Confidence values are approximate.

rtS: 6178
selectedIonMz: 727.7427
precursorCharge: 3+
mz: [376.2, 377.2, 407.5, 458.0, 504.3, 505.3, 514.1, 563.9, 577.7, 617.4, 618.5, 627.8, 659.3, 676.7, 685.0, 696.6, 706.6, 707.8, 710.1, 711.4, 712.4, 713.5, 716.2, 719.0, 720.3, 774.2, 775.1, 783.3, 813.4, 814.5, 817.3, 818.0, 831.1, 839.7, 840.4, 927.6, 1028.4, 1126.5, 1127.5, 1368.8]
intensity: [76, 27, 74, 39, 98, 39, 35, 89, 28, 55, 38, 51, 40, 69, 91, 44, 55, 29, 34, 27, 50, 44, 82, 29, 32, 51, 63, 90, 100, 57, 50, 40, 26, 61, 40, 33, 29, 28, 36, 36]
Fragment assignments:
* 376.2 = y1 +K(+229.16)
* 504.3 = y2 +Q
* 617.4 = y3 +I
* 813.4 = y5 +PV
* 927.6 = y6 +N
* 577.7 = y8²⁺ +VQ
* 817.3 = b5
* 1126.5 = b8 +PLV
* 563.9 = b8²⁺
* 627.8 = b9²⁺ +Q
* 685.0 = b10²⁺ +N
* 783.3 = b12²⁺ +PV
* 839.7 = b13²⁺ +I
* 514.1 = b7²⁺ or a3
* 377.2 = y1 isotope
* 505.3 = y2 isotope
* 814.5 = y5 isotope
Candidate: (+229.16)-TNPDC(+57.02)PLVQNPVIQK(+229.16) [99%]
Molecular formula: C90[13C]8H163N23[15N]2O28S | Error: +1.5 ppm | Bonds covered: 8 of 14 | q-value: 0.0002 | Protein match: GTPase-activating protein gyp1 (PAPYR_5614, A0ABQ8UPK7) | Position in protein: 191-205 | Observed mass: 2180.206 Da

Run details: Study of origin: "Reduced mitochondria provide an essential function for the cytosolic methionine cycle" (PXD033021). Sample species: Paratrimastix pyriformis. Conditions of this sample: material: cells; tmt channels: differential centrifugation subcellular fractions (LOPIT). Digested with trypsin. For these measurements the instrument was Orbitrap Fusion and fragmentation was done by CID. The fragment scans are low resolution (about ±0.5 m/z).